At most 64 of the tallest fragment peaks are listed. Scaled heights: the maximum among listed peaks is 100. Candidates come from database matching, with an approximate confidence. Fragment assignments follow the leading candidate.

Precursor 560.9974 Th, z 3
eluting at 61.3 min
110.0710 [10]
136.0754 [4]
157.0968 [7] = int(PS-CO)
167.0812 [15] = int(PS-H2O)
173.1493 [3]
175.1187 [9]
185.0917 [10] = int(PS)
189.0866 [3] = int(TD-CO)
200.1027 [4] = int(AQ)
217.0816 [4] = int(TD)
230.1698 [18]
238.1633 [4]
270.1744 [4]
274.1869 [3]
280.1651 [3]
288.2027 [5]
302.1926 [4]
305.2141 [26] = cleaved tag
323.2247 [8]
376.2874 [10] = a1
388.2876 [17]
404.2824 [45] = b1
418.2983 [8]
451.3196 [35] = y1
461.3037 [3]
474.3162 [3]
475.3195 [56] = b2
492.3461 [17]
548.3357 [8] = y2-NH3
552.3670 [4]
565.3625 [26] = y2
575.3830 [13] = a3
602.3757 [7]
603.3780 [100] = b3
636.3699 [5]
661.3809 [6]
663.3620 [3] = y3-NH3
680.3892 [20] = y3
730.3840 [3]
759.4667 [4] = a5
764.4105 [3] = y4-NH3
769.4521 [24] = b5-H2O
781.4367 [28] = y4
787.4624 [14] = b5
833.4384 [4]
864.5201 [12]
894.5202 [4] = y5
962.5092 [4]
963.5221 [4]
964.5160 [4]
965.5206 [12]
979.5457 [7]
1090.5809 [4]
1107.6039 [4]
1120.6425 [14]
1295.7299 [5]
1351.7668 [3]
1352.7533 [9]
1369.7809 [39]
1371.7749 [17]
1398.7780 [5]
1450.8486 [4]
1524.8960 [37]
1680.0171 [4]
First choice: (tmtpro)-VAQPSITDNK(tmtpro)
Chance of being right: 0.99
Lower-ranked matches: nothing close
Mods: a TMTpro tag on the N-terminus and a TMTpro tag on K10; Chemical formula: C61[13C]14H127N15[15N]4O23; Calculated mass: 1679.9703 Da; Share of listed intensity explained: 58%; Bond coverage: 8 of 9; Species: Mus musculus

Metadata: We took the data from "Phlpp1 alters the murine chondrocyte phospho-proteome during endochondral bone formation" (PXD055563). Species: Mus musculus. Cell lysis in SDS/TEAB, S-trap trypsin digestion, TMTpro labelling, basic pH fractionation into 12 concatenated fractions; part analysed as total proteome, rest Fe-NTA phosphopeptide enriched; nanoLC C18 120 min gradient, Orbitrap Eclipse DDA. Recorded for this sample: material: chondrocytes; extract: total protein (unenriched); fraction: 06. The proteins underwent trypsin digestion.